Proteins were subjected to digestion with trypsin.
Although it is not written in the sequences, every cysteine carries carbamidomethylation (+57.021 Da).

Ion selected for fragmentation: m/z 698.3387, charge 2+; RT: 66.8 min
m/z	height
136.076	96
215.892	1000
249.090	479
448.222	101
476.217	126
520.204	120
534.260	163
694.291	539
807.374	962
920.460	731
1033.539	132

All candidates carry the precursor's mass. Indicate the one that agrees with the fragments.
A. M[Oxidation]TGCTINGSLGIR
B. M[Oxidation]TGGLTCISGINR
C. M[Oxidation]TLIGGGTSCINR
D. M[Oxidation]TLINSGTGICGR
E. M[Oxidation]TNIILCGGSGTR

It is E, M[Oxidation]TNIILCGGSGTR.

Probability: 0.99
Fragment annotation: 807.37 is y(8), 920.46 is y(9), 694.29 is y(7), 249.09 is b(2), 534.26 is y(6), 1033.54 is y(10), 476.22 is b(4), 448.22 is a(4)